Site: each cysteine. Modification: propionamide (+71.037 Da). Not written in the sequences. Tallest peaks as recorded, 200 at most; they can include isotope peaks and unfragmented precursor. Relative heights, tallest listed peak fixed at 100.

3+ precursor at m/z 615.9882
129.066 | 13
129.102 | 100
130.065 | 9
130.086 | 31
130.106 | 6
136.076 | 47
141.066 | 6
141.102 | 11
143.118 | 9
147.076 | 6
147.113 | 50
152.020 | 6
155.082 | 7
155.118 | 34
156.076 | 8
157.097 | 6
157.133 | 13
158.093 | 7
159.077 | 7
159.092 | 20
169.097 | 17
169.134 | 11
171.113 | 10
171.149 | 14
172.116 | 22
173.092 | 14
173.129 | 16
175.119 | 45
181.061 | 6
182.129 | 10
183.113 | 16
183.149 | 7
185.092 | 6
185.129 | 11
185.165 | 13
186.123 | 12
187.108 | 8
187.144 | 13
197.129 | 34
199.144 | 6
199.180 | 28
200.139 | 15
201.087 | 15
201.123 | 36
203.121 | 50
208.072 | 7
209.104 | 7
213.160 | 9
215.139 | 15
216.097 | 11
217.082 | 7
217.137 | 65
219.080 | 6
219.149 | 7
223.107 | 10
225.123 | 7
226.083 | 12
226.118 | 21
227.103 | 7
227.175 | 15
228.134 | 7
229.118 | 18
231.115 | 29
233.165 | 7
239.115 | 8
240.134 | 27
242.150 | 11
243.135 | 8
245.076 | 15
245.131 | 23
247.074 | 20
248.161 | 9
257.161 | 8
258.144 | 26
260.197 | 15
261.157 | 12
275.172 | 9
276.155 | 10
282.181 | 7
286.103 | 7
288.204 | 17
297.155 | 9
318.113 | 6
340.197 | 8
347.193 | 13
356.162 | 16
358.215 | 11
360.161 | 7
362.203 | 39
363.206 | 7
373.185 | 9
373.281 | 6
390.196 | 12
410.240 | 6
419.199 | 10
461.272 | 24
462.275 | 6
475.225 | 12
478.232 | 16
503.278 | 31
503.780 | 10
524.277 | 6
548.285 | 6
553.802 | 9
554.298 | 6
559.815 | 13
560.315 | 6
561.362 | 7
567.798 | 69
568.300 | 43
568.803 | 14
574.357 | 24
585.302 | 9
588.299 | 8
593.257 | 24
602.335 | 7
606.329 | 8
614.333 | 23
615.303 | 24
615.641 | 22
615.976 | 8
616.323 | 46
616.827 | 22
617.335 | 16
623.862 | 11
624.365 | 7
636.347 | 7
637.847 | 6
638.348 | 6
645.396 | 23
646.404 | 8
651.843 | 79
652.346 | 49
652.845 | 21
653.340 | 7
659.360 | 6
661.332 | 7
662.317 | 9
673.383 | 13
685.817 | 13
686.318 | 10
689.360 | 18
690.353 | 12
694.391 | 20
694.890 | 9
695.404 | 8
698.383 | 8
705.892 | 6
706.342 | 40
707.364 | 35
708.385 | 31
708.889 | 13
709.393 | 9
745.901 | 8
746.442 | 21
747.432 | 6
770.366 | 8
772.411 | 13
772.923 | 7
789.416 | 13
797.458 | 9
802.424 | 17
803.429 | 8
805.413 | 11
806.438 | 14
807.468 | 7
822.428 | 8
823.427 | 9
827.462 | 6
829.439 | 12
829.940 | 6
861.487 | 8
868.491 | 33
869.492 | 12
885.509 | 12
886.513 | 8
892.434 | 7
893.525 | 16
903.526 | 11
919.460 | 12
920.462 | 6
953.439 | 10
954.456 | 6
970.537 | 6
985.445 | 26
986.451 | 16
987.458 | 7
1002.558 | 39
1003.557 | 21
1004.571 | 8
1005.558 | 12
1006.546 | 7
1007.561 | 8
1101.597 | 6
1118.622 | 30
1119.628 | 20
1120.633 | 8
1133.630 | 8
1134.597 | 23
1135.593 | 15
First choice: [Gln->pyro-Glu]-QLMDEKPQFTALVSQK (0.99)
Modifications: cyclisation to pyroglutamate on the N-terminus | Elemental formula: C82H132N20O26S | Monoisotopic mass: 1844.9342 Da | Precursor mass error: +4.6 ppm | Matched intensity: 19% | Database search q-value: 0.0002 | Protein match: Spectrin beta chain, erythrocytic (SPTB, P11277) | Location: 1338-1353 | Protein's organism: Homo sapiens | Observed mass: 1844.943 Da | Order not fixed by the main ion series: Q1-L2, D4-E5, P7-Q8
Peaks accounted for:
- 129.102: y1-18
- 130.086: y1-17
- 130.106: y1-18 isotope
- 147.113: y1
- 173.092: y3-17(2+)
- 197.129: a2
- 225.123: b2
- 257.161: y2-18
- 258.144: y2-17
- 275.172: y2
- 356.162: b3
- 362.203: y3
- 363.206: y3 isotope
- 461.272: y4
- 462.275: y4 isotope
- 559.815: y10(2+)
- 560.315: y10(2+) isotope
- 574.357: y5
- 623.862: y11(2+)
- 624.365: y11(2+) isotope
- 645.396: y6
- 646.404: y6 isotope
- 745.901: y13(2+)
- 746.442: y7
- 953.439: b8
- 1101.597: y10-17
- 1118.622: y10
- 1119.628: y10 isotope
- 1120.633: y10 2nd isotope

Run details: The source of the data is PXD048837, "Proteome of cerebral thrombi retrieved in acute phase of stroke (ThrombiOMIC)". Biological source: Homo sapiens. Recorded for this sample: material: cerebral thrombus; clinical group: acute ischemic stroke with large vessel occlusion; treatment: mechanical thrombectomy; extract: gel portion 130-40 kDa, in-gel tryptic digest. Proteolysis was carried out with trypsin. Fragmentation by HCD; spectra measured on Q Exactive.